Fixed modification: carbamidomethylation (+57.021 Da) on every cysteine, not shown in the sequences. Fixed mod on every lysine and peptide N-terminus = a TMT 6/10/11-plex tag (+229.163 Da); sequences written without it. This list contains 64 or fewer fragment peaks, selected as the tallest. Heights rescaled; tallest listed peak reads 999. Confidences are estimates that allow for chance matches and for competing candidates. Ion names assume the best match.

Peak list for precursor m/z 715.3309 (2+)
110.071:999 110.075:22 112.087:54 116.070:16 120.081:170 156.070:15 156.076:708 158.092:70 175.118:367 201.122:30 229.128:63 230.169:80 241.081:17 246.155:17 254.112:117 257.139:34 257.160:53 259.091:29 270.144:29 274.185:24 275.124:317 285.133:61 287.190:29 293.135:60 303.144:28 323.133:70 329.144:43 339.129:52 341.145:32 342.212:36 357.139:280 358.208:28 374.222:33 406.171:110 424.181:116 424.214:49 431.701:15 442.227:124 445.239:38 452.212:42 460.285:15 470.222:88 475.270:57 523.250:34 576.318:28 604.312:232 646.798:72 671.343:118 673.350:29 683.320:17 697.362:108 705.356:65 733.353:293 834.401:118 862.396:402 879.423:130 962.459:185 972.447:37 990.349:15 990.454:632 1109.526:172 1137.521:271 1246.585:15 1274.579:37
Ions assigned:
- 110.071: imm. H
- 156.076: y1
- 990.454: b7
- 862.396: b6
- 275.124: y2-H2O
- 733.353: b5
- 1137.521: b8
- 604.312: b4
- 962.459: a7
- 1109.526: a8
- 120.081: imm. F
- 834.401: a6
- 230.169: intact tag
- 705.356: a5
- 285.133: internal FH
- 293.135: y2
- 475.270: b3
- 972.447: b7-H2O
- 1274.579: b9
- 257.139: internal FH-CO
- 374.222: b2
- 287.190: b1
- 259.091: internal EE
- 576.318: a4
- 241.081: internal EE-H2O
- 1246.585: a9
Putative peptide: GSTEEEQFHH
ID confidence: 99%
Calculated monoisotopic mass: 1428.6473 Da
Share of listed intensity explained: 66%
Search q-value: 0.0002
Measured neutral mass: 1428.647 Da
Residues whose order the peaks leave open: none

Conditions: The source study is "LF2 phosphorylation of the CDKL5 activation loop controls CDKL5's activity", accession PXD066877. The sample was taken from Chlamydomonas reinhardtii. Sample details: method: TMT 6-plex, Q Exactive Plus. Peptides were produced with trypsin as the protease. Acquired with HCD fragmentation.